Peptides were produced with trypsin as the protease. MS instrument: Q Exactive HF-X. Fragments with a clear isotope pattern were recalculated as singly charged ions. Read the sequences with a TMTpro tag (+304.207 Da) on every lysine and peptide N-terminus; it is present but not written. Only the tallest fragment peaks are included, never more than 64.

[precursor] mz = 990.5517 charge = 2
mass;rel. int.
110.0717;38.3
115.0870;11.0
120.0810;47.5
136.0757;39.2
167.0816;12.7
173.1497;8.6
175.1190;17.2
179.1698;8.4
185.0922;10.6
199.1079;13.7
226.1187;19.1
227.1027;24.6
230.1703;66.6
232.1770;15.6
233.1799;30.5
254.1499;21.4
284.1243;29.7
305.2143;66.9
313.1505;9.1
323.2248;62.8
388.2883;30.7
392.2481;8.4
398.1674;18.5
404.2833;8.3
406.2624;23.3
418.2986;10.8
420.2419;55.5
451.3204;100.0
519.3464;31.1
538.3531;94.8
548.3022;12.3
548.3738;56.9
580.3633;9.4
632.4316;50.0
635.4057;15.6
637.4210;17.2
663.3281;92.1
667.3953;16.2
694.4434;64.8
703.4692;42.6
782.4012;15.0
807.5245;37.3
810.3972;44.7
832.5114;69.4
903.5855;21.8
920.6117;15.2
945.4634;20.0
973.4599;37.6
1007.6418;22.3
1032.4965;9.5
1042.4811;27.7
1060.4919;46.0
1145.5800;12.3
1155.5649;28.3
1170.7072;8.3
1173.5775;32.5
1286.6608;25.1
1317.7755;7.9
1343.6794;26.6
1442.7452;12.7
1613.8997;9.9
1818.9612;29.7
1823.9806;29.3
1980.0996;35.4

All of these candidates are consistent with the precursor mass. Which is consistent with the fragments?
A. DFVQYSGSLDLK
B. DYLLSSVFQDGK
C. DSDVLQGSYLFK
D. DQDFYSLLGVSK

D. b and y ions matched to peaks: 2 for A, 2 for B, 2 for C and 19 for D.

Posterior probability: 99%
Interpreted peaks: 120.0810 (F immonium), 136.0757 (Y immonium), 305.2143 (cleaved tag), 392.2481 (a1), 420.2419 (b1), 451.3204 (y1), 538.3531 (y2), 548.3022 (b2), 637.4210 (y3), 663.3281 (b3), 694.4434 (y4), 782.4012 (a4), 807.5245 (y5), 810.3972 (b4), 903.5855 (y6-NH3), 920.6117 (y6), 945.4634 (a5), 973.4599 (b5), 1007.6418 (y7), 1032.4965 (a6), 1042.4811 (b6-H2O), 1060.4919 (b6), 1145.5800 (a7), 1155.5649 (b7-H2O), 1170.7072 (y8), 1173.5775 (b7), 1286.6608 (b8), 1317.7755 (y9), 1343.6794 (b9), 1442.7452 (b10), 1980.0996 (prec)